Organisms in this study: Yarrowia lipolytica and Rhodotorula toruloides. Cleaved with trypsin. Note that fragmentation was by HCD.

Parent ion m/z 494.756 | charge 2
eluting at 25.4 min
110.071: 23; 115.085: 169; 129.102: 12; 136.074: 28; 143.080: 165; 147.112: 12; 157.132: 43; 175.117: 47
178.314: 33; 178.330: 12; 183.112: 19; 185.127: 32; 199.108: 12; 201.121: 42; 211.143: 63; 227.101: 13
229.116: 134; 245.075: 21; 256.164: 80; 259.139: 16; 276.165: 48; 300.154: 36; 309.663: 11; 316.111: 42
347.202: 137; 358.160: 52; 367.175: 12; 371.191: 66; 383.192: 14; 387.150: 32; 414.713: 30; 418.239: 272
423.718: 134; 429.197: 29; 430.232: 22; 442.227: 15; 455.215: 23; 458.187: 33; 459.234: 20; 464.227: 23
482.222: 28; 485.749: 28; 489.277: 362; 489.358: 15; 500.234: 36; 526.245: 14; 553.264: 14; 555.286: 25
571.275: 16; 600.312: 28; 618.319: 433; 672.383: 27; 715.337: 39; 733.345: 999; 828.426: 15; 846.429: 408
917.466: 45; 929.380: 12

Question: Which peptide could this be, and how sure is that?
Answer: AALDEAAATR, 99%

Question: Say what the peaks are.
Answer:
115.09	a2
143.08	b2
157.13	int(AL-28)
175.12	y1
185.13	int(AL)
201.12	int(LD-28)
229.12	int(LD)
245.08	int(DE)
256.16	b3
259.14	y2-17
276.17	y2
300.15	int(ALD)
309.66	y6^2
316.11	int(DEA)
347.20	y3
358.16	int(LDE)
367.18	y7^2
371.19	b4
387.15	int(DEAA)
414.71	y8-18^2
418.24	y4
423.72	y8^2
429.20	int(ALDE)
459.23	y9^2
482.22	b5-18
485.75	prec-18^2
489.28	y5
500.23	b5
553.26	b6-18
571.28	b6
600.31	y6-18
618.32	y6
715.34	y7-18
733.35	y7
828.43	y8-18
846.43	y8
917.47	y9

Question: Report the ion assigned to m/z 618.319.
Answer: The peak at m/z 618.319 is assigned to y6, which represents the last 6 residues (EAAATR), charge 1+.